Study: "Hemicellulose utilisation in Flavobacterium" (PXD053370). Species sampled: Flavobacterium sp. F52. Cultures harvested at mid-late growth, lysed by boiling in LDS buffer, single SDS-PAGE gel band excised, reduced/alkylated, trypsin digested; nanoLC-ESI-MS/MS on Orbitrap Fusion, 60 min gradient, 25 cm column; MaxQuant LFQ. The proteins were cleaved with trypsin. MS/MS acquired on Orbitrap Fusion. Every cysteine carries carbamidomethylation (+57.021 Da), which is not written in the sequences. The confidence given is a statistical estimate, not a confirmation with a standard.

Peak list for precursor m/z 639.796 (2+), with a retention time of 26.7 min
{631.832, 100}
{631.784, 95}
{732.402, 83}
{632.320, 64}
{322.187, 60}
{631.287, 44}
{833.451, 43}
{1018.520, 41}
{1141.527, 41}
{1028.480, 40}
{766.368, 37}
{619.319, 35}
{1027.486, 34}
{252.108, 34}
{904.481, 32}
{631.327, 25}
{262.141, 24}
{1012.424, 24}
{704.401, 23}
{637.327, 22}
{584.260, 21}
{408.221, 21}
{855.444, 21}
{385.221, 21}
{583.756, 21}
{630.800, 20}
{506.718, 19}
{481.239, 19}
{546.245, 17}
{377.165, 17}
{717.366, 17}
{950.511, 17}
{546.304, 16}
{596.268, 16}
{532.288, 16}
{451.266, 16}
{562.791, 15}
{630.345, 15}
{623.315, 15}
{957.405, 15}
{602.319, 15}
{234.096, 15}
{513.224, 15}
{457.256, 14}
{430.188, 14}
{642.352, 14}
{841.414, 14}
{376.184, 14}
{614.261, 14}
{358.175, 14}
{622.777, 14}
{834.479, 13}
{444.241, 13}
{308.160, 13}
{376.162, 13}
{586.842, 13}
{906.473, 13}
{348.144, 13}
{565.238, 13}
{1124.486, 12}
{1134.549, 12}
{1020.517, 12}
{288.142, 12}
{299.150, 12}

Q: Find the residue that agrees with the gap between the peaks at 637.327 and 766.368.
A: Observed difference: 129.041. Matching residue: glutamate (E). Residue mass: 129.043.

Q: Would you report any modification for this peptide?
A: None to report.

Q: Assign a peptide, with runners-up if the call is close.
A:
  HNNFELSDFR (prob. 0.99)

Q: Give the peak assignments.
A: 322.19 = y2+; 637.33 = y5+; 766.37 = y6+; 1027.49 = y8+; 1141.53 = y9+; 252.11 = b2+; 513.22 = b4+; 957.41 = b8+; 619.32 = y5-H2O+; 1124.49 = y9-NH3+; 234.10 = b2-H2O+; 348.14 = b3-H2O+; 631.29 = p-NH3++; 376.16 = int. NNF; 1028.48 = y8+ isotope
Looks chimeric with: RVEFSITANDK (2+, m/z 640.34): 262.14 = y2+; 376.18 = y3+; 385.22 = b3+; 532.29 = b4+; 732.40 = b6+; 833.45 = b7+